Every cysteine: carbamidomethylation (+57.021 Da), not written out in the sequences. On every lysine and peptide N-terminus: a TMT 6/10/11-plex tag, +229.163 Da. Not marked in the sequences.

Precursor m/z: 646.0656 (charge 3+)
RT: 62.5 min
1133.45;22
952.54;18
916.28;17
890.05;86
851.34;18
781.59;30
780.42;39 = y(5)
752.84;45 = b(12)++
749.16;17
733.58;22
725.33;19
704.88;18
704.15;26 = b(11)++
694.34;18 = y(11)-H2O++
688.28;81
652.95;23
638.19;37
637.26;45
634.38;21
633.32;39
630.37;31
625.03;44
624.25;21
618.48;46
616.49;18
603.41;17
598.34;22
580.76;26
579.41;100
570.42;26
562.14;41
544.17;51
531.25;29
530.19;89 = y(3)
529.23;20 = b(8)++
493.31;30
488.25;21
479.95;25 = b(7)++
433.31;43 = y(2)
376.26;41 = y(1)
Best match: ISTAINEVVLHPGK [0.90]
PTMs: only the fixed ones; Molecular formula: C82[13C]8H152N20[15N]2O24; Calculated mass: 1935.1559 Da; Backbone bonds with an ion: 6 of 13; From protein: NAD kinase (nadK, P58057); Position in protein: 142-155; Taxon: Escherichia coli; Neutral mass: 1935.175 Da

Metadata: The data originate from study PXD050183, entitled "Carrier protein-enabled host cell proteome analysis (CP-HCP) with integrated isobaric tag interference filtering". The sample was prepared from Escherichia coli. Conditions of this sample: strain: DH5-alpha; material: cell lysate digest; medium: LB broth. Digestion enzyme: trypsin. Run on Orbitrap Fusion, fragmented with CID. The fragment scans are low resolution (about ±0.5 m/z).